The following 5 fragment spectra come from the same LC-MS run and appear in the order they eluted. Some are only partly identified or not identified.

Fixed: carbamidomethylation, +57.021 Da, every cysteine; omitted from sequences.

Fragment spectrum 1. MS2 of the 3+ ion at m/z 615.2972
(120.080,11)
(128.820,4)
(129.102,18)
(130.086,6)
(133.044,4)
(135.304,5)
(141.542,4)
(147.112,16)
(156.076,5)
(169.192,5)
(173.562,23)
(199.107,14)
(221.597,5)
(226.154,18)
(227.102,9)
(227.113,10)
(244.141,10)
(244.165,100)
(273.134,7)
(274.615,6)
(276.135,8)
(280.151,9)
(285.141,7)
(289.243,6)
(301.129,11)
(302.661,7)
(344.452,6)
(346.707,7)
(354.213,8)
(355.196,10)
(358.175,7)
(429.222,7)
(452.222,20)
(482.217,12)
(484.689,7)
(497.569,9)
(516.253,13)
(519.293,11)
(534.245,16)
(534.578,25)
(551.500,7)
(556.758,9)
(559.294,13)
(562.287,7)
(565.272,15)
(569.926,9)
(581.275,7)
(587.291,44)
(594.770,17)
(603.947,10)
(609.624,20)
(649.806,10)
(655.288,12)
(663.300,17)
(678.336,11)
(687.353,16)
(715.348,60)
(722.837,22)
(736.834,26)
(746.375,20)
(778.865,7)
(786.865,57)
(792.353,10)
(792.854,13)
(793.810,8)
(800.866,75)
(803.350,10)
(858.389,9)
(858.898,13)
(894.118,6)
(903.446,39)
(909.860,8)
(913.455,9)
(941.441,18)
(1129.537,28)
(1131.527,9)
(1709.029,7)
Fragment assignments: nothing assigned
First choice: unknown

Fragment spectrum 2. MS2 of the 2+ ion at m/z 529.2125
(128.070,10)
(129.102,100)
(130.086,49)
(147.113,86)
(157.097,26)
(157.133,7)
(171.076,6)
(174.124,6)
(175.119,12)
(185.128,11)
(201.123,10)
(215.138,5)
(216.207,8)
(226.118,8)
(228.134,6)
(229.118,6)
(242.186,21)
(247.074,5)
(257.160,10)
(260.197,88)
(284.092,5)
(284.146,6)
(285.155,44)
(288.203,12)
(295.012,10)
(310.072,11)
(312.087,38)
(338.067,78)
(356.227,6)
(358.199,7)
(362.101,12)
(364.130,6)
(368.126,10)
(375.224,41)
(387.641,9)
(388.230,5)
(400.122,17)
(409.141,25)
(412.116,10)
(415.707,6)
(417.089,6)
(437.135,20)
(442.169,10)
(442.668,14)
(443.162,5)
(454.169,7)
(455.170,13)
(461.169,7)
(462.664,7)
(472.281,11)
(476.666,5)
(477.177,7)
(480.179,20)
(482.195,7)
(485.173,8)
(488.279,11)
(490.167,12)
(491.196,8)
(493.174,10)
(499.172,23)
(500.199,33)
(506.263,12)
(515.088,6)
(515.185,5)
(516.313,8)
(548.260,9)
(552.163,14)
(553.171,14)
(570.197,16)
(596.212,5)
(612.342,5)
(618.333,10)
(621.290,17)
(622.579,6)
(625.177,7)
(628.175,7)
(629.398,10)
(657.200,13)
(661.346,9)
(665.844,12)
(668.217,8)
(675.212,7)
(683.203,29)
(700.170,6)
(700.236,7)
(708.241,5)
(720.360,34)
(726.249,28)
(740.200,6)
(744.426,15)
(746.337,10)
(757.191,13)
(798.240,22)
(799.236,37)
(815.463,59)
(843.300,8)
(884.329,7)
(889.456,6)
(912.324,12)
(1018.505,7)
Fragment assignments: nothing assigned
First choice: no confident match

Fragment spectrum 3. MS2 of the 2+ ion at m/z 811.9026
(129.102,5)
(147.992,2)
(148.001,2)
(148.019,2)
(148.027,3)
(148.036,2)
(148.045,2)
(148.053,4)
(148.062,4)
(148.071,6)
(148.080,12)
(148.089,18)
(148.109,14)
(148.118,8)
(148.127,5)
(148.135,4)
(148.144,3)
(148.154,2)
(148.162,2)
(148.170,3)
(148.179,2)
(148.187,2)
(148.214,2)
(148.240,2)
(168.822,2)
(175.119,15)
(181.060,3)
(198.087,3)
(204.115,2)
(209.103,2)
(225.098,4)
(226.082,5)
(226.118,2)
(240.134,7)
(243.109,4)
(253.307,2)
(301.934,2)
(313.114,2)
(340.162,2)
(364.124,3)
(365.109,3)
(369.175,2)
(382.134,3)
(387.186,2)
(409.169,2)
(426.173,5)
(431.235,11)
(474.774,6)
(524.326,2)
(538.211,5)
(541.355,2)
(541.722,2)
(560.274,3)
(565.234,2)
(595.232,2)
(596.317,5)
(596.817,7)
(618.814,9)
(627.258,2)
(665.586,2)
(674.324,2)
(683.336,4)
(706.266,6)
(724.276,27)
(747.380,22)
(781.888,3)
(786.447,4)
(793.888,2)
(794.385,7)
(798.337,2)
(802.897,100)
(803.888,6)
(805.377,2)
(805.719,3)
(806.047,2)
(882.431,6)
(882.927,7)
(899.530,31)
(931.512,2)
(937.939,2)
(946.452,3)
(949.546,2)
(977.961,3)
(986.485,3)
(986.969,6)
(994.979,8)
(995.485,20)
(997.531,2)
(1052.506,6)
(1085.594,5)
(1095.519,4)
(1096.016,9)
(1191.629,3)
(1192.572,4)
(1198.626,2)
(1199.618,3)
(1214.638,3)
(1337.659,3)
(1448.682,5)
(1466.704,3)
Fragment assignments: nothing assigned
First choice: unknown

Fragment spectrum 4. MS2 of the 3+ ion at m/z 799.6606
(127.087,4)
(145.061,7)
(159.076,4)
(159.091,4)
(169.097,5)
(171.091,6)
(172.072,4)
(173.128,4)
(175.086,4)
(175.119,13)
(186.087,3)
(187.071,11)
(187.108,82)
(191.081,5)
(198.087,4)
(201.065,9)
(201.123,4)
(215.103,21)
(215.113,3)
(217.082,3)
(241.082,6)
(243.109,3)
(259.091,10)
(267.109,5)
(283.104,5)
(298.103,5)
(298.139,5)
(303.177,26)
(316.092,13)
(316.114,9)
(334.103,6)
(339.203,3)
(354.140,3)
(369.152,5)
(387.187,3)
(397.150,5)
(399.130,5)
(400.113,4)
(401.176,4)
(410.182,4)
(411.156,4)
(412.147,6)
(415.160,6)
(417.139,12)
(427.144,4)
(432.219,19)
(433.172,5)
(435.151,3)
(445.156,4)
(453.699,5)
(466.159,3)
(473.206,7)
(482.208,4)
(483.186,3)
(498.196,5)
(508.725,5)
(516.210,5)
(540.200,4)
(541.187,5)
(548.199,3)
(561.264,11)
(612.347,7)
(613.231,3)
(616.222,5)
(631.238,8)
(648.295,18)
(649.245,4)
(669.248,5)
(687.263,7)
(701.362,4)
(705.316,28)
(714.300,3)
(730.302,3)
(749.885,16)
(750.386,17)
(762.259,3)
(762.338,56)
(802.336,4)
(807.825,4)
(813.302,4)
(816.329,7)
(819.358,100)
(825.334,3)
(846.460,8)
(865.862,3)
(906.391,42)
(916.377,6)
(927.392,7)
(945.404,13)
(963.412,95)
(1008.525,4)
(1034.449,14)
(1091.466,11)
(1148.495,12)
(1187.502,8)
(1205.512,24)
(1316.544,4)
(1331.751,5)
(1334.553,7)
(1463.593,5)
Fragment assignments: {"145.061": "GS internal", "159.076": "GE-CO internal", "159.091": "imm(W)", "172.072": "GGG internal", "173.128": "TV-CO internal", "175.119": "y1", "186.087": "GGA internal", "187.071": "GE internal", "187.108": "a2", "201.123": "TV internal", "215.103": "b2", "217.082": "DT internal", "241.082": "EE-H2O internal", "243.109": "GGGA internal", "259.091": "EE internal", "298.103": "GEE-H2O internal", "303.177": "y3", "316.114": "GEE internal", "334.103": "W(diox)D internal", "387.187": "TVGE internal", "401.176": "y9-H2O^2", "410.182": "y9^2", "415.160": "b3-H2O", "417.139": "W(diox)DT-H2O internal", "432.219": "y4", "433.172": "b3", "435.151": "W(diox)DT internal", "445.156": "GEEE internal", "453.699": "y10^2", "473.206": "y11-H2O^2", "482.208": "y11^2", "508.725": "y12-H2O^2", "548.199": "b4", "561.264": "y5", "631.238": "b5-H2O", "648.295": "y6", "649.245": "b5", "705.316": "y7", "730.302": "b6-H2O", "762.338": "y8", "802.336": "y9-NH3", "816.329": "y19-H2O^2", "819.358": "y9", "825.334": "y19^2", "865.862": "y20-H2O^2", "906.391": "y10", "945.404": "y11-H2O", "963.412": "y11", "1034.449": "y12", "1091.466": "y13", "1148.495": "y14", "1187.502": "y15-H2O", "1205.512": "y15", "1316.544": "y16-H2O", "1334.553": "y16", "1463.593": "y17"}
First choice: DVW(diox)DTVGEEEGGGAGSGGGSEEGAR [highly likely, 90%]

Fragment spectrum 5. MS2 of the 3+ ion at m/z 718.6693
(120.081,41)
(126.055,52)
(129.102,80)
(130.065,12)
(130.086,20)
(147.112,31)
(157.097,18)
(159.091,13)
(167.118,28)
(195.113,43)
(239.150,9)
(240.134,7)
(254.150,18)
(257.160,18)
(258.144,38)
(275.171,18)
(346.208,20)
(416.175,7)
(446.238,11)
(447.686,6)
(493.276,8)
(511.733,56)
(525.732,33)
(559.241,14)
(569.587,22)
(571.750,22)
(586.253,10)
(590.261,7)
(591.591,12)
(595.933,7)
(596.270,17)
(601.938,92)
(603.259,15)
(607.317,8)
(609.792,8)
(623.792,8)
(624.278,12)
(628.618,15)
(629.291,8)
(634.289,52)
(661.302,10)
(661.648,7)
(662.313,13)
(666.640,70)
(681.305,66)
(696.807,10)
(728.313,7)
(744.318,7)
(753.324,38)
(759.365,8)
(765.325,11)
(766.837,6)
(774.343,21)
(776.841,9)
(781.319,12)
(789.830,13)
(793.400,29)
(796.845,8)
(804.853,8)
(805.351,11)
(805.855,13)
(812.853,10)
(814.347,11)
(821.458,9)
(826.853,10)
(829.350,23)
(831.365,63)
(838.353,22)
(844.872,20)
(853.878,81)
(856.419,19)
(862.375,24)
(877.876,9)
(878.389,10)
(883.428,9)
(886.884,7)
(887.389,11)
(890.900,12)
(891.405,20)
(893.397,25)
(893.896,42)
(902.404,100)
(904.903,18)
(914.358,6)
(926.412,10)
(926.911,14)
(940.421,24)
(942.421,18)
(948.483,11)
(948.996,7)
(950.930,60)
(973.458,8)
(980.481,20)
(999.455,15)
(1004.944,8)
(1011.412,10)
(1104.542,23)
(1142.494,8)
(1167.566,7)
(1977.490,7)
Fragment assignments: {"120.081": "imm(F)", "129.102": "a2", "130.086": "y1-NH3", "147.112": "y1", "157.097": "b2", "159.091": "imm(W)", "254.150": "b3", "257.160": "y2-H2O", "258.144": "y2-NH3", "275.171": "y2", "346.208": "y3", "446.238": "PPPPG internal", "493.276": "y4", "607.317": "y5", "634.289": "y17^3", "666.640": "y18^3", "728.313": "y12^2", "776.841": "y13^2", "793.400": "y6", "805.351": "y14^2", "805.855": "y14^2 iso1", "844.872": "y15-H2O^2", "853.878": "y15^2", "891.405": "y7-NH3", "893.397": "y16-H2O^2", "893.896": "y16-NH3^2", "902.404": "y16^2", "942.421": "y17-NH3^2", "950.930": "y17^2", "999.455": "y18^2", "1104.542": "y9"}
First choice: GVPPPPGPPSEPVDWNFAQK with a calcium ion in place of two protons (+37.947 Da) (unlocalised) [highly likely, 90%]

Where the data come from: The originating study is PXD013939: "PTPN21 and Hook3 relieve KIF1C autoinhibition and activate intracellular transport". Species: Homo sapiens. Crosslinking mass spectrometry of purified recombinant human KIF1C-GFP to probe intramolecular autoinhibitory contacts between motor domain and stalk. KIF1C was crosslinked alone at physiological salt, alone at high salt, or together with the PTPN21 FERM domain, using BS3 or EDC crosslinkers. Recorded for this sample: material: purified recombinant KIF1C-GFP; treatment: none (KIF1C alone); salt: 150 mM NaCl. The digestion used trypsin. Data were collected on Orbitrap Fusion.